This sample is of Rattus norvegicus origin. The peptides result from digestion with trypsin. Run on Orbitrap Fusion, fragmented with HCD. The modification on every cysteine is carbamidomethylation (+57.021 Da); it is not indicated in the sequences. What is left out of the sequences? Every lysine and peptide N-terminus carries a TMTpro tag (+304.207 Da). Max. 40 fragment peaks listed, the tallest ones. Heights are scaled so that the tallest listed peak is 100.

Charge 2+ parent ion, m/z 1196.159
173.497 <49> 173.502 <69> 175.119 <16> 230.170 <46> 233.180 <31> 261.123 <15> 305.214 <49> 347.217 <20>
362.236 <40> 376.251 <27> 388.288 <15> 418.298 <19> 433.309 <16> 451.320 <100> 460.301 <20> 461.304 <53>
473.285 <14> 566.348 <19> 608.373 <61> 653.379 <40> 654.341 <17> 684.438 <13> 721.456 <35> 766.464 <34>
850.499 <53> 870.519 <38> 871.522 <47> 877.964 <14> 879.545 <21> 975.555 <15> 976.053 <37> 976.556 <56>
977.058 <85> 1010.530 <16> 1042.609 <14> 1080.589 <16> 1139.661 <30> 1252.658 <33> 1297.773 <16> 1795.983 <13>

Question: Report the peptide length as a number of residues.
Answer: Length: 15 residues.

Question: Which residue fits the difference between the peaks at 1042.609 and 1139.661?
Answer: It works out to 97.052, which fits proline (P) (residue mass 97.053).

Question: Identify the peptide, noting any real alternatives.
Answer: GVFLECLEPYILSDK (prob. 99%)

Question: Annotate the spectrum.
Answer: 261.12 is int(PY) | 305.21 is whole tag | 362.24 is b1 | 433.31 is a2 | 451.32 is y1 | 461.30 is b2 | 566.35 is y2 | 608.37 is b3 | 653.38 is y3 | 721.46 is b4 | 766.46 is y4 | 850.50 is b5 | 879.55 is y5 | 1010.53 is b6 | 1042.61 is y6 | 1139.66 is y7 | 1252.66 is b8

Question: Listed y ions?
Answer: y1, y2, y3, y4, y5, y6 and y7.

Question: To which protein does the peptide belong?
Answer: VPS8 subunit of CORVET complex (Vps8, A0A8I5XWN5), residues 611 to 625 (other genes whose proteins hold it: 1).

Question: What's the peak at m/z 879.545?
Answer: Peak at m/z 879.545, assigned y5: the last 5 residues (ILSDK), charge 1+.